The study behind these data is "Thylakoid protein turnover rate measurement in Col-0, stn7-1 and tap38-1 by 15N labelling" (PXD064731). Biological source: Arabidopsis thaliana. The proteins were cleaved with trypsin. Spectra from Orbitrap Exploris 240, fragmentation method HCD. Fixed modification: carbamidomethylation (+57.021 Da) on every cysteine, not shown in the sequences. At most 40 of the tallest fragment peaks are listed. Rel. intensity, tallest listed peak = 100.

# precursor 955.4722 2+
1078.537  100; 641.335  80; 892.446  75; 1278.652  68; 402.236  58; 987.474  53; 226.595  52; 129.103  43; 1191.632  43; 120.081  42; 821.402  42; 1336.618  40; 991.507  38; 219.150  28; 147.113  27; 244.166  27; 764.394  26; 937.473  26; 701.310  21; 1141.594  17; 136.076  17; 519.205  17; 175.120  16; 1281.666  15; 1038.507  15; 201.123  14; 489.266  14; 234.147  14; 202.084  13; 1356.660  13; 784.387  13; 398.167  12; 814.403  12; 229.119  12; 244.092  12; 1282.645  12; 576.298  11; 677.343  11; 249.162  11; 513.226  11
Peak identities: 129.103 (y1-H2O) | 147.113 (y1) | 201.123 (int. LS) | 202.084 (int. SN) | 234.147 (y2) | 244.092 (int. NE) | 402.236 (y4) | 489.266 (y5) | 519.205 (b5) | 576.298 (y6) | 677.343 (y7) | 701.310 (b7-H2O) | 764.394 (y8) | 814.403 (b8-H2O) | 821.402 (y9) | 892.446 (y10) | 991.507 (y11) | 1078.537 (y12) | 1191.632 (y13) | 1278.652 (y14)
Top hit: TSSNELSISVAGSTSSPASK [firm]
Modified residues: none
Formula: C77H132N22O34
Matched intensity: 56%
Bond coverage: 14 of 19
Residues whose order the peaks leave open: T1-E5, P17-A18